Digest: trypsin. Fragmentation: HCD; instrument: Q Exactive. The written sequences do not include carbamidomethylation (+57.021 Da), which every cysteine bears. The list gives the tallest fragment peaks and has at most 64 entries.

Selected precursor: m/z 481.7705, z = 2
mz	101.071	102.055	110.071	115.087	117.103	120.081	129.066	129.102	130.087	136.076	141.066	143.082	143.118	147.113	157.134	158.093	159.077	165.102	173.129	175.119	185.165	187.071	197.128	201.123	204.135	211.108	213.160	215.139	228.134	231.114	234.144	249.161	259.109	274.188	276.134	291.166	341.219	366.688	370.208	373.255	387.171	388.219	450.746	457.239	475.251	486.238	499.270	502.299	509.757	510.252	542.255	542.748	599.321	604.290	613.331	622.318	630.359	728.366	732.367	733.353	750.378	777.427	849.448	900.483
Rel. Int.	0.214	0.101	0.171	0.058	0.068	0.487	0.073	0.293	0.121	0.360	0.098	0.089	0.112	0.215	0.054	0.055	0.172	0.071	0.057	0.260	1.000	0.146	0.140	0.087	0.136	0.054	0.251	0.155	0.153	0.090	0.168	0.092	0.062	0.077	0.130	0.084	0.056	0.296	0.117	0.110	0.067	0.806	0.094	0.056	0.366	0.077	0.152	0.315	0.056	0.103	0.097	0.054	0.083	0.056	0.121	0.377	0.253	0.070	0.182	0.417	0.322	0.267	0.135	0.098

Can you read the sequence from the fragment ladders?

The precursor, m/z 481.7705 with charge state 2+, has neutral mass 961.526 Da.

y fragments, read from the C-terminus, starting with one water and one proton (19.018):
y1 147.113: +128.095 = K
y2 204.135: +57.022 = G
y3 291.166: +87.031 = S
y4 388.219: +97.053 = P
y5 475.251: +87.032 = S
y6 622.318: +147.067 = F
y7 750.378: +128.060 = Q
y8 849.448: +99.070 = V
MH+ - last y ion: 113.09 = L/I

b ions, from the N-terminus, starting at a proton (1.007):
b2 213.160: +212.153 = a gap that may be L/I + V (this step gives no order)
b3 341.219: +128.059 = Q

The peptide comes out as IVQFSPSGK, calculated mass 961.523 Da. The masses do not tell L from I, so that choice is not read from the ladders.

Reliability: near certain
Ions assigned:
- y1, 147.113
- y2, 204.135
- y3, 291.166
- y4, 388.219
- y5, 475.251
- y6, 622.318
- y7, 750.378
- y8, 849.448
- b2, 213.160
- b3, 341.219
- y1-18, 129.102
- y1-17, 130.087
- y4-18, 370.208
- y5-18, 457.239
- y7-18, 732.367
- y7-17, 733.353
- y7-18(2+), 366.688
- a2, 185.165
- internal VQ, 228.134
- internal QF, 276.134
- Q immonium, 101.071
- F immonium, 120.081